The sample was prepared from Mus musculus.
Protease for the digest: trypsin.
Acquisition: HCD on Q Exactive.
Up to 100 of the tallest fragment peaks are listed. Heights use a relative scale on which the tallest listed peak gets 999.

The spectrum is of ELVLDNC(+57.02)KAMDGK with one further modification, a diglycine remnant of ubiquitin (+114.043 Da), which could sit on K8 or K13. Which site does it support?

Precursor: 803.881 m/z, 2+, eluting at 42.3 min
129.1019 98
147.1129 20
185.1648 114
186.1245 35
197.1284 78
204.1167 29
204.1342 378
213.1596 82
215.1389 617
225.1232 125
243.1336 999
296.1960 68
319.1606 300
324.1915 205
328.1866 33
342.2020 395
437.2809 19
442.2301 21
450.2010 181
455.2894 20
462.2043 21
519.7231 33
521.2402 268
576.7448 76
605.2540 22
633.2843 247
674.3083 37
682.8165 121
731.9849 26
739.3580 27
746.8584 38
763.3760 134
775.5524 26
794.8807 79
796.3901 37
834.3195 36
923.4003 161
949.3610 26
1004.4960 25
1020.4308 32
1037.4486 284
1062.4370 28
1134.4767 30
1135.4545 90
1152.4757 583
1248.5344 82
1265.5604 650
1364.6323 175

Evidence: y2 at 204.1342, y3 at 319.1606 and y5 at 521.2402. Fits K8. Does not fit K13. Assigned site K8: ELVLDNC(+57.02)K(+114.04)AMDGK.

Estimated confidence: near certain
Matched peaks:
y1-H2O: 129.1019
y1: 147.1129
internal LV-CO: 185.1648
y2-H2O: 186.1245
y2: 204.1342
internal LV: 213.1596
a2: 215.1389
b2-H2O: 225.1232
b2: 243.1336
y3: 319.1606
b3-H2O: 324.1915
internal VLD: 328.1866
b3: 342.2020
internal VLDN: 442.2301
y4: 450.2010
b4: 455.2894
y7++: 462.2043
y5: 521.2402
y9++: 576.7448
internal C(+57.02)K(+114.04)AM: 605.2540
y10++: 633.2843
y11-NH3++: 674.3083
y11++: 682.8165
y12++: 739.3580
y6: 763.3760
prec-H2O++: 794.8807
y7: 923.4003
y8-NH3: 1020.4308
y8: 1037.4486
y9-NH3: 1135.4545
y9: 1152.4757
y10-NH3: 1248.5344
y10: 1265.5604
y11: 1364.6323